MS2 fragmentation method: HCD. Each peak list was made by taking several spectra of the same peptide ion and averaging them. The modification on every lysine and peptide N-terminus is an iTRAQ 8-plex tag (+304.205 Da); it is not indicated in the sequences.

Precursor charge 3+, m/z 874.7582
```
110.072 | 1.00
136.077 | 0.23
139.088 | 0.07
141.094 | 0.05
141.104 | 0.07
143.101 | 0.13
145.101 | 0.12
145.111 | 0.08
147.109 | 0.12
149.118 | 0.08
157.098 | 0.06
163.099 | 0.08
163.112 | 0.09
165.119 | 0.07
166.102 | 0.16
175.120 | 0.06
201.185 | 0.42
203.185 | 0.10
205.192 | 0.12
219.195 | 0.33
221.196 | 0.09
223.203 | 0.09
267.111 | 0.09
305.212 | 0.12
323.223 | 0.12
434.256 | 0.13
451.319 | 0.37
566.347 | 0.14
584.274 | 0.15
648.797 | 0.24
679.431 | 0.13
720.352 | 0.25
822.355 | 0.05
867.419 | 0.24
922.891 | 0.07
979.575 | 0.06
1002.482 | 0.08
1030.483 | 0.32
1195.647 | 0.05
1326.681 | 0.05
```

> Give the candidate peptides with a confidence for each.
EGNDFYHEMTDSNVIDK
Conf.: confident

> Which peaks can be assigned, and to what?
Imm-H 110.072
y_1 451.319
b_6 1030.483
b_4 720.352
b_8^2 648.797
b_5 867.419
Imm-Y 136.077
b_7^2 584.274
y_2 566.347
b_1 434.256
y_3 679.431
tag ion 305.212
int. HE 267.111
a_6 1002.482
b_13^2 922.891
y_6 979.575
y_8 1195.647
b_11^2 822.355
y_9 1326.681

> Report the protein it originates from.
ATP synthase subunit beta (atpD, P0ABB4), residues 186 to 202.

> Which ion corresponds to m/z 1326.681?
For m/z 1326.681, the assignment is y_9: the last 9 residues (MTDSNVIDK), charge 1+.

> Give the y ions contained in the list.
y1, y2, y3, y6, y8 and y9.

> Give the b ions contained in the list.
b1, b4, b5, b6, b7, b8, b11 and b13.